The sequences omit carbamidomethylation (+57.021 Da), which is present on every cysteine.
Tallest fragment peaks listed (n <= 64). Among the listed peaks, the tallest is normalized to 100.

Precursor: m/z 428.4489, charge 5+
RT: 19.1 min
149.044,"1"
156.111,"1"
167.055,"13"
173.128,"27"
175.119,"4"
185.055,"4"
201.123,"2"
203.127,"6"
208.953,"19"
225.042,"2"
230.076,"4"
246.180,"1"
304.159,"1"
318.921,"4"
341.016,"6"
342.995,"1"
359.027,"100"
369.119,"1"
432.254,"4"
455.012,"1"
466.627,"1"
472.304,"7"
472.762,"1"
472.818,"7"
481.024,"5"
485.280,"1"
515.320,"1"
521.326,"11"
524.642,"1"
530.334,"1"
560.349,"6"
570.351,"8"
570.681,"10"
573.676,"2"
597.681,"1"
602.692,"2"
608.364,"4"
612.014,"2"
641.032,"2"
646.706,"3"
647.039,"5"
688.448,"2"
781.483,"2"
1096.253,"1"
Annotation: 175.119 y1, 304.159 y2, 432.254 y3, 560.349 y4, 688.448 y5, 472.818 y7 2+, 530.334 y8 2+, 472.304 y11 3+, 781.483 y12 2+, 521.326 y12 3+, 570.351 y13 3+, 608.364 y14 3+, 646.706 y15 3+, 201.123 b2, 173.128 a2, 570.681 y13 3+ iso1, 647.039 y15 3+ iso1
Sequence: SLDNFFAKRDKKKKKER
How sure: near certain
Modifications: none
Formula: C95H160N30O26
Calculated monoisotopic mass: 2137.2120 Da
Source protein: Protein CDV3 homolog (CDV3, Q9UKY7)
Residues: 8-24
Observed mass: 2137.208 Da
Order not shown by the fragments: S1-L2, A7-R9

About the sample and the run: This one is from Homo sapiens. Conditions of this sample: clinical group: rheumatoid arthritis; material: CD14+ monocytes; method: LC-MS/MS Q Exactive. Protease used: trypsin. Fragmented by HCD.